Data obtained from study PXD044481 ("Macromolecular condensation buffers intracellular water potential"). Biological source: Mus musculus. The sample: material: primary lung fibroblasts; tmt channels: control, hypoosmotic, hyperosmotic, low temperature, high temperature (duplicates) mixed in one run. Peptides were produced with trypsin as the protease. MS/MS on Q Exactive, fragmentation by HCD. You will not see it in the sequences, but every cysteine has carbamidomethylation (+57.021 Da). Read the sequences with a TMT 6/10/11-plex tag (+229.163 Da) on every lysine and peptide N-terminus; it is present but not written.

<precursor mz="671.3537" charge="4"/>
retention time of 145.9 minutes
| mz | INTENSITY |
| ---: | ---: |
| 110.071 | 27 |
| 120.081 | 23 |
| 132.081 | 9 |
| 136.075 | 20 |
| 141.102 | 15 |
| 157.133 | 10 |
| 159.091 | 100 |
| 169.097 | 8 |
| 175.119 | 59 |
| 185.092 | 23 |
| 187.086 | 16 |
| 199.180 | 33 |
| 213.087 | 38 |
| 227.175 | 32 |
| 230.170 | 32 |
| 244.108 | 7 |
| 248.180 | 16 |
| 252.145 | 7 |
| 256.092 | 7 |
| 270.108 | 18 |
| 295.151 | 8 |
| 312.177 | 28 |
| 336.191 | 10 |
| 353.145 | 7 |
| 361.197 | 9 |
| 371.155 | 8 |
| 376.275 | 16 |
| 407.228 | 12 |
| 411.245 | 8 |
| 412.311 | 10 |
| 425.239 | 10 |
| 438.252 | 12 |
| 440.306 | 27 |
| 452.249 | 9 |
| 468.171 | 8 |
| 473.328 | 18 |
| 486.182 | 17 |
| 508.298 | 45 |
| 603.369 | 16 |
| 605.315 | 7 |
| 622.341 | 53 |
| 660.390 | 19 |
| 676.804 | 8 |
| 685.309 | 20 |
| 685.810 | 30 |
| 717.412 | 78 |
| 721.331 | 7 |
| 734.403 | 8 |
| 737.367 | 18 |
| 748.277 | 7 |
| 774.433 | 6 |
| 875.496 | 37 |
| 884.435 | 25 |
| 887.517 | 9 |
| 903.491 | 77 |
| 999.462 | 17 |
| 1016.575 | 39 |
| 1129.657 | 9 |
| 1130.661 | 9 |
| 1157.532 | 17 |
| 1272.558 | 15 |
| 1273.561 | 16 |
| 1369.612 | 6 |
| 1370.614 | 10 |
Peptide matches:
#1 PIYGGWLLLAPDGTDFDNPVHR (very high)
Modified residues: only the fixed ones
Elemental formula: C122[13C]4H185N30[15N]O34
Backbone bonds with an ion: 18 of 21
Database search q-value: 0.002
From protein: Myosin phosphatase Rho-interacting protein (Mprip, P97434)
Residues: 44-65
Organism: Mus musculus
Order taken from the database: P1-I2, L9-A10, G13-T14
Marked peaks: immonium H 110.071, immonium F 120.081, immonium Y 136.075, internal-AP-CO 141.102, immonium W 159.091, internal-AP 169.097, y1 175.119, internal-PD-CO 185.092, internal-LL-CO 199.180, internal-PD 213.087, internal-LL 227.175, cleaved tag 230.170, internal-GW 244.108, internal-PDG 270.108, y2-NH3 295.151, y2 312.177, internal-PDGT 371.155, y3 411.245, a2 412.311, b2 440.306, internal-PDGTD 486.182, y4 508.298, b3 603.369, y5-NH3 605.315, y5 622.341, b4 660.390, y12^2+ 685.309, y12^2+ isotope 685.810, b5 717.412, y6 737.367, a6 875.496, y7 884.435, b6 903.491, y8 999.462, b7 1016.575, b8 1129.657, b8 isotope 1130.661, y10 1157.532, y11 1272.558, y11 isotope 1273.561, y12 1369.612, y12 isotope 1370.614